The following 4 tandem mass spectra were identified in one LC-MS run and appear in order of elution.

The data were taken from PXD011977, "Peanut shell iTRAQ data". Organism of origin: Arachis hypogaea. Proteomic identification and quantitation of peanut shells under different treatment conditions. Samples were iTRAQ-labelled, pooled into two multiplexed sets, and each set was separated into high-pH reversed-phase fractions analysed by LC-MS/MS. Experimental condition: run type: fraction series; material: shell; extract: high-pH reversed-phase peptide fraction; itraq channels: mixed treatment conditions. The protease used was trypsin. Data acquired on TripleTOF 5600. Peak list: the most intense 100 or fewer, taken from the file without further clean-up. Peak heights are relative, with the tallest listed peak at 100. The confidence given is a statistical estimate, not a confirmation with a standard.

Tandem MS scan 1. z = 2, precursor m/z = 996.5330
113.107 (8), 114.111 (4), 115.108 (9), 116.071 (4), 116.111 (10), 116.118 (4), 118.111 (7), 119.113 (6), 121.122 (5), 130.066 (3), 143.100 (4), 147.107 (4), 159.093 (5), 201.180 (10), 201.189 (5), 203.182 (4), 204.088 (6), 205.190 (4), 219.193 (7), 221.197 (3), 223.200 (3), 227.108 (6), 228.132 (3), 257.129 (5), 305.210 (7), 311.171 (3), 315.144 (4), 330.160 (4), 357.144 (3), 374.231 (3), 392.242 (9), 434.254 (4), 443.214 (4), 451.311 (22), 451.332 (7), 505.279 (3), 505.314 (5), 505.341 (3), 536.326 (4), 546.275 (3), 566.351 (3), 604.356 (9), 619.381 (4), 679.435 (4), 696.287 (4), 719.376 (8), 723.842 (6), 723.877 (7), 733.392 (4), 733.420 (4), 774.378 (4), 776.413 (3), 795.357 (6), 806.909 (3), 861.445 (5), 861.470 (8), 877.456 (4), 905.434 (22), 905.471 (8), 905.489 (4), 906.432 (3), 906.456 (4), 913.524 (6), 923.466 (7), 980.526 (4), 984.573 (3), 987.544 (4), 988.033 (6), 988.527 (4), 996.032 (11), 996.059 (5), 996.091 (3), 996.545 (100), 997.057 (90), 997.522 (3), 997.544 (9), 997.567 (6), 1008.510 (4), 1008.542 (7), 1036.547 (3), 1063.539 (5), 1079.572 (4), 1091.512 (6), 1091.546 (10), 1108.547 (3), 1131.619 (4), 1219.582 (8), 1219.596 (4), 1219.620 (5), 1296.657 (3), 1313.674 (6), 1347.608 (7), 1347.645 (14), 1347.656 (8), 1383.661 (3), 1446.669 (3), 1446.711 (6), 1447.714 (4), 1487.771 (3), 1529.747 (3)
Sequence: (+304.21)-SLNNQFASFIDK(+304.21)
Est. probability: 0.99
Mods: an iTRAQ 8-plex tag on the N-terminus and an iTRAQ 8-plex tag on K12
Chemical formula: C76[13C]14H142N22[15N]2O26
Theoretical neutral mass: 1991.0937 Da
Bonds covered: 10 of 11
Source protein: Keratin, type II cytoskeletal 1 (KRT1, P04264)
Protein's organism: Homo sapiens
Precursor neutral mass: 1991.051 Da
Order not fixed by the main ion series: S8-F9
Peak identities:
113.107,reporter
114.111,reporter
115.108,reporter
116.111,reporter
116.118,reporter
118.111,reporter
119.113,reporter
121.122,reporter
305.210,intact tag
392.242,b1
451.311,y1
566.351,y2
619.381,b3
679.435,y3
733.420,b4
861.470,b5
913.524,y5
984.573,y6
987.544,precursor-H2O^2
988.033,precursor-NH3^2
988.527,precursor-NH3^2 isotope
996.545,precursor^2
1008.542,b6
1079.572,b7
1131.619,y7
1296.657,b9-NH3
1313.674,b9
1487.771,y10
Looks chimeric with: (+304.21)-EAVDGEWQQVTTVEP/2 at m/z 996.51, with y1 116.071, y5 546.275, b3 604.356, b8 1219.582, b9 1347.645, b10 1446.711

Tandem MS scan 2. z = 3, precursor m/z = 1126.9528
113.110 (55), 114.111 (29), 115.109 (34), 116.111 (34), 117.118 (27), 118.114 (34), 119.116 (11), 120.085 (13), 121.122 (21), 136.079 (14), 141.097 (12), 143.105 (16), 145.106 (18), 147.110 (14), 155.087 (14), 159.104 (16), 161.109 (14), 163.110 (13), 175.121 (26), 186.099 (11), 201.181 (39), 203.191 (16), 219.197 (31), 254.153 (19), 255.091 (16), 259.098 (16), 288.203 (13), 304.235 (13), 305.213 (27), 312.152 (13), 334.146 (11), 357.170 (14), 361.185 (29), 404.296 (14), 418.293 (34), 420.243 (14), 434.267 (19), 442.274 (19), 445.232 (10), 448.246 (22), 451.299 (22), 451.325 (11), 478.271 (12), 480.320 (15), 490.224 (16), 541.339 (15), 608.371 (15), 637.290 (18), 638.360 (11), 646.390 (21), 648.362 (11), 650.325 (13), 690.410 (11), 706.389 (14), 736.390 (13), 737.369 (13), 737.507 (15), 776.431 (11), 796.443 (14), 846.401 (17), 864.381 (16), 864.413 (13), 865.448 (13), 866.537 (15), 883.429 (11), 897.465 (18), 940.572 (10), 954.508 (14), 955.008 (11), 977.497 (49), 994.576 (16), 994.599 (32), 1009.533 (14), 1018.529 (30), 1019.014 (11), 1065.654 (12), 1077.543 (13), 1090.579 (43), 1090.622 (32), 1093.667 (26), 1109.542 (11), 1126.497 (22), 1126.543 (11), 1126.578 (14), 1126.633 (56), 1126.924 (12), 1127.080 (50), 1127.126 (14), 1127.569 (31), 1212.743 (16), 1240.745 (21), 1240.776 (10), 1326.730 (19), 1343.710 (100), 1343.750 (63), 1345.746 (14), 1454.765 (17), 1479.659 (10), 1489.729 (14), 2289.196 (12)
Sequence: (+304.21)-K(+304.21)EQVFSTYSDNQPGVLIQVFEGER
Est. probability: 0.99
Mods: an iTRAQ 8-plex tag on the N-terminus and an iTRAQ 8-plex tag on K1
Chemical formula: C137[13C]14H236N38[15N]2O47
Theoretical neutral mass: 3377.7717 Da
Bonds covered: 16 of 23
Precursor neutral mass: 3377.837 Da
Order not fixed by the main ion series: S6-Y8, S9-D10, P13-V15, Q18-V19, G22-E23
Peak identities:
113.110,reporter
114.111,reporter
115.109,reporter
116.111,reporter
117.118,reporter
118.114,reporter
119.116,reporter
121.122,reporter
175.121,y1
305.213,intact tag
361.185,y3
490.224,y4
608.371,int PGVLIQ
637.290,y5
706.389,b7-NH3^2
736.390,y13^2
737.507,b1
796.443,b8^2
846.401,y7-H2O
864.413,y7
866.537,b2
897.465,b10^2
954.508,b11^2
955.008,b11^2 isotope
977.497,y8
994.599,b3
1009.533,b12-H2O^2
1018.529,b12^2
1090.579,y9
1093.667,b4
1126.924,precursor^3
1212.743,a5
1240.745,b5
1326.730,y12-NH3
1343.750,y12
1454.765,y13-NH3
2289.196,b15

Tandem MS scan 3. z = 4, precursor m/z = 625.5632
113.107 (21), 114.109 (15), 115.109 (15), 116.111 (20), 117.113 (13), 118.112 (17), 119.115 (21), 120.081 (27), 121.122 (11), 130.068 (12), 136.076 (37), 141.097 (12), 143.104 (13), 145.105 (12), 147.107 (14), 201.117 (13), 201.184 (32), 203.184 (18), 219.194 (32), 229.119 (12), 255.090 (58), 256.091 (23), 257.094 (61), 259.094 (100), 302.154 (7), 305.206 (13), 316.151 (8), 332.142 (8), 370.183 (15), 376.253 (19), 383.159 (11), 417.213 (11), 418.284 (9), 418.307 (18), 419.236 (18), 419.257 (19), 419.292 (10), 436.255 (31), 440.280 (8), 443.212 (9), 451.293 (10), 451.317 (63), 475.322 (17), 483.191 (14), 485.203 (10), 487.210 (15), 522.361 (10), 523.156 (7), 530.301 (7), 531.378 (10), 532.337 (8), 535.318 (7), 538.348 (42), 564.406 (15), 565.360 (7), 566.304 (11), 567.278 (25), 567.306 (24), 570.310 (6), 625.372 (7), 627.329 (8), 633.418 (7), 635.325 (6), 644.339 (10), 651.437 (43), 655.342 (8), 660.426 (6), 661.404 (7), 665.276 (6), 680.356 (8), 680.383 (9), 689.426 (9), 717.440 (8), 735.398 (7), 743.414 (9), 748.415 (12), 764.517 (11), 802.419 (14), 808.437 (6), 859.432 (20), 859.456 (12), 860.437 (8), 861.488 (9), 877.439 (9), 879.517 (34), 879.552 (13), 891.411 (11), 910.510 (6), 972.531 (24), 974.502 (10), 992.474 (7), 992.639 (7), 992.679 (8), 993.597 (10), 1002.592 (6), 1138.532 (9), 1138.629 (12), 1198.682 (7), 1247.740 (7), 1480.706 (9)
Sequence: (+304.21)-MMIVDDEYIIIGSANINQR
Est. probability: 0.90
Mods: an iTRAQ 8-plex tag on the N-terminus
Chemical formula: C101[13C]7H179N28[15N]O34S2
Theoretical neutral mass: 2498.2816 Da
Bonds covered: 10 of 18
Precursor neutral mass: 2498.224 Da
Order not fixed by the main ion series: M2-I3, V4-E7, S13-A14, N17-R19
Peak identities:
113.107,reporter
114.109,reporter
115.109,reporter
116.111,reporter
117.113,reporter
118.112,reporter
119.115,reporter
121.122,reporter
136.076,Y immonium
417.213,y3
436.255,b1
530.301,y4
627.329,y5-NH3
644.339,y5
680.383,b3
802.419,y7
859.432,y8
860.437,y8 isotope
972.531,y9
1138.532,b7
1198.682,y11

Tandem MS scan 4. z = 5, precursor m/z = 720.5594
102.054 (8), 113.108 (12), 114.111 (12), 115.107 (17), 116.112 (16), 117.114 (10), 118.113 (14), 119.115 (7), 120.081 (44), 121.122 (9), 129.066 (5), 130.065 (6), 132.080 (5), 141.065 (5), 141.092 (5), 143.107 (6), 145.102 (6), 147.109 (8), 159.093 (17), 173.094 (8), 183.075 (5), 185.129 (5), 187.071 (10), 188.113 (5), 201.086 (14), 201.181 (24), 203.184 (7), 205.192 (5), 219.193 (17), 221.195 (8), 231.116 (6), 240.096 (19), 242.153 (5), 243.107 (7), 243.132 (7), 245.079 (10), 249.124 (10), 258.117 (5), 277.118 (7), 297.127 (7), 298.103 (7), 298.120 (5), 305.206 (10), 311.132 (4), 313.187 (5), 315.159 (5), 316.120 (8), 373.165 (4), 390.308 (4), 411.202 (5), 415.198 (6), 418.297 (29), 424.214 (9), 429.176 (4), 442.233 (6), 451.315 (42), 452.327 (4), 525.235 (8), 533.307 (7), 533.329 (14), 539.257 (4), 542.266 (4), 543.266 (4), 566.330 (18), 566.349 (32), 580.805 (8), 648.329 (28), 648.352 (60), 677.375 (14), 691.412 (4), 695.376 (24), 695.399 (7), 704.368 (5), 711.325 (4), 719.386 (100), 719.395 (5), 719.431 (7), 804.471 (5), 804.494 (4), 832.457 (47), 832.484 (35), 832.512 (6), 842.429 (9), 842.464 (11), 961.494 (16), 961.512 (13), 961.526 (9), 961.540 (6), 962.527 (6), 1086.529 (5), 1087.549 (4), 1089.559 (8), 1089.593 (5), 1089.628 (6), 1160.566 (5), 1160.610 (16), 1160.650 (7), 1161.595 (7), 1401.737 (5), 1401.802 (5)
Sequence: (+304.21)-IDDAIEQAIQWLDANQLAEADEFEDK(+304.21)
Est. probability: 0.99
Mods: an iTRAQ 8-plex tag on the N-terminus and an iTRAQ 8-plex tag on K26
Chemical formula: C144[13C]14H244N38[15N]2O55
Theoretical neutral mass: 3597.7936 Da
Bonds covered: 13 of 25
Source protein: Heat shock cognate 70 kDa protein (Ahy_A04g017187, A0A445DA98)
Protein's organism: Arachis hypogaea
Precursor neutral mass: 3597.761 Da
Order not fixed by the main ion series: A4-I5, I9-Q10, W11-A20, D21-E22
Peak identities:
102.054,E immonium
113.108,reporter
114.111,reporter
115.107,reporter
116.112,reporter
117.114,reporter
118.113,reporter
119.115,reporter
121.122,reporter
159.093,W immonium
313.187,int QAI
390.308,a1
415.198,int WLD
418.297,b1
429.176,int DANQ
442.233,int AIEQ
451.315,y1
533.329,b2
566.349,y2
648.352,b3
677.375,y3-H2O
695.399,y3
832.484,b5
842.464,y4
961.512,b6
1086.529,y6
1089.559,b7
1160.610,b8
1401.737,b10